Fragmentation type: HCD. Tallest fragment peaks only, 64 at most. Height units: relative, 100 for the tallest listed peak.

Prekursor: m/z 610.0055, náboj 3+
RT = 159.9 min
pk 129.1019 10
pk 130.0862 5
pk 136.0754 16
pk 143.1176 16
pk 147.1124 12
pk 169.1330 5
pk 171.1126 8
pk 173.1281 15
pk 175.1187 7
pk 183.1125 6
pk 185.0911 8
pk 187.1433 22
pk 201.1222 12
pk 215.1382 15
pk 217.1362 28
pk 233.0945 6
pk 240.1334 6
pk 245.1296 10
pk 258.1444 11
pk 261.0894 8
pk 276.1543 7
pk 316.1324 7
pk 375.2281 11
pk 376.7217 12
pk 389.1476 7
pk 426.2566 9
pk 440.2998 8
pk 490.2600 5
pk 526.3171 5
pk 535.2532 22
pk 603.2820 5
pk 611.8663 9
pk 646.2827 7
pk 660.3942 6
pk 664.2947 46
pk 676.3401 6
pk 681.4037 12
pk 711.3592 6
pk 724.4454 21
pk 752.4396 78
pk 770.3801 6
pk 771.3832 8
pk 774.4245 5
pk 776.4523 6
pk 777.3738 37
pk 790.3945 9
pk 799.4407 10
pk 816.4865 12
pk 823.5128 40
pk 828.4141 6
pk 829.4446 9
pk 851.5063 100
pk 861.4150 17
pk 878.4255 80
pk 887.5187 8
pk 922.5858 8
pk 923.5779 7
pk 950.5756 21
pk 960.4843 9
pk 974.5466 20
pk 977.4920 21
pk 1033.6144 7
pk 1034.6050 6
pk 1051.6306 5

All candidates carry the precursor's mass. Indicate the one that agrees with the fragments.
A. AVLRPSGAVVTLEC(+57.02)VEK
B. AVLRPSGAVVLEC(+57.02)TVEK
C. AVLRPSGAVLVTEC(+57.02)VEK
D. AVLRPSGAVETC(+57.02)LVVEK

The answer is AVLRPSGAVVTLEC(+57.02)VEK, option A. The counts of b and y ions that match are 19 for A, 14 for B, 14 for C and 12 for D.

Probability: 0.99
Fragment assignments: y1 147.11 | y2 276.15 | y3 375.23 | y4 535.25 | y5 664.29 | y6 777.37 | y7 878.43 | y8 977.49 | y15++ 829.44 | b2 171.11 | b4 440.30 | b7 681.40 | b8 752.44 | b8++ 376.72 | b9 851.51 | b9++ 426.26 | b10 950.58 | b11 1051.63 | b11++ 526.32 | y1-H2O 129.10 | y1-NH3 130.09 | y2-H2O 258.14 | y5-H2O 646.28 | b11-H2O 1033.61 | b11-NH3 1034.61 | a2 143.12 | a8 724.45 | a9 823.51 | a10 922.59 | int VT-CO 173.13 | int VT-H2O 183.11 | int PS 185.09 | int TL-CO 187.14 | int VT 201.12 | int TL 215.14 | int EC(+57.02)V 389.15